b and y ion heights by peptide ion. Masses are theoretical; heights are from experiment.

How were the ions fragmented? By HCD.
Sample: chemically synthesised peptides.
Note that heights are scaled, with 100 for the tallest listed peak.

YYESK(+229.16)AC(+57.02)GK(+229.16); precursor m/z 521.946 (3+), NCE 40
[
327.134 <24> [b2]
376.276 <73> [y1]
433.297 <92> [y2]
450.737 <10> [b5++]
511.315 <23> [y5++]
554.831 <100> [y6++]
593.328 <59> [y3]
619.352 <96> [y7++]
664.365 <61> [y4]
700.884 <25> [y8++]
]

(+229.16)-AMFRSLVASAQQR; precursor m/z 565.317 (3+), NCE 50
[
175.119 <94> [y1]
301.207 <93> [b1]
303.178 <14> [y2]
368.212 <22> [b4++]
380.209 <4> [y7++]
411.728 <13> [b5++]
431.236 <11> [y3]
432.248 <100> [b2]
468.270 <14> [b6++]
502.273 <10> [y4]
517.805 <18> [b7++]
553.323 <16> [b8++]
579.316 <38> [b3]
589.305 <22> [y5]
596.839 <8> [b9++]
660.342 <43> [y6]
735.417 <3> [b4]
759.411 <21> [y7]
760.416 <9> [b12++]
822.449 <2> [b5]
872.495 <11> [y8]
935.533 <7> [b6]
959.527 <16> [y9]
]

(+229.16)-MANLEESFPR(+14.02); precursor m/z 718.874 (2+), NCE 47
[
189.135 <52> [y1]
286.187 <35> [y2]
361.211 <79> [b1]
432.248 <47> [b2]
433.256 <16> [y3]
503.254 <3> [y8++]
520.288 <19> [y4]
546.291 <100> [b3]
649.330 <7> [y5]
659.375 <34> [b4]
778.373 <2> [y6]
788.417 <29> [b5]
891.457 <2> [y7]
917.460 <15> [b6]
1004.492 <4> [b7]
1005.500 <3> [y8]
1076.537 <2> [y9]
]

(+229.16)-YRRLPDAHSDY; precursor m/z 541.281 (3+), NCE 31
[
182.081 <28> [y1]
297.108 <10> [y2]
353.222 <5> [b3++]
384.140 <3> [y3]
409.764 <2> [b4++]
515.803 <100> [b6++]
521.199 <3> [y4]
551.322 <18> [b7++]
592.236 <11> [y5]
619.851 <36> [b8++]
663.367 <7> [b9++]
720.881 <33> [b10++]
]

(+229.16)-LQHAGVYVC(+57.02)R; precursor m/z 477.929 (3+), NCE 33
[
175.119 <10> [y1]
299.144 <1> [y4++]
304.690 <90> [b3++]
335.150 <6> [y2]
340.208 <29> [b4++]
343.254 <12> [b1]
368.719 <44> [b5++]
418.253 <15> [b6++]
434.218 <14> [y3]
471.313 <100> [b2]
481.237 <3> [y8++]
499.785 <4> [b7++]
549.319 <1> [b8++]
597.281 <44> [y4]
608.372 <17> [b3]
696.350 <12> [y5]
736.430 <1> [b5]
753.371 <72> [y6]
824.408 <31> [y7]
]

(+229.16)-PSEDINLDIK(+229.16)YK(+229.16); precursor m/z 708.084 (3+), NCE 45
[
327.223 <1> [b1]
376.276 <43> [y1]
414.255 <12> [b2]
448.802 <4> [y3++]
505.344 <20> [y4++]
539.339 <38> [y2]
543.298 <17> [b3]
562.858 <2> [y5++]
658.325 <100> [b4]
676.421 <2> [y7++]
732.963 <1> [y8++]
771.409 <15> [b5]
885.452 <25> [b6]
896.597 <9> [y3]
998.536 <6> [b7]
1009.681 <8> [y4]
1113.562 <32> [b8]
1124.708 <3> [y5]
1226.647 <4> [b9]
1237.792 <2> [y6]
1351.835 <2> [y7]
]

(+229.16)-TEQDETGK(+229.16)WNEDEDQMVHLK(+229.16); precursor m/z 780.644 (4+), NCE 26
[
313.713 <100> [y3++]
363.247 <30> [y4++]
376.276 <60> [y1]
489.360 <80> [y2]
492.797 <60> [y6++]
614.831 <20> [y8++]
626.419 <100> [y3]
674.361 <20> [b8++]
703.346 <20> [b4]
725.487 <20> [y4]
763.396 <20> [y15+++]
767.401 <20> [b9++]
806.411 <30> [y16+++]
824.423 <10> [b10++]
832.389 <10> [b5]
877.739 <70> [b18+++]
888.944 <10> [b11++]
915.434 <30> [b19+++]
946.457 <20> [b12++]
1068.492 <60> [b14++]
1132.521 <30> [b15++]
1198.042 <30> [b16++]
1247.576 <40> [b17++]
]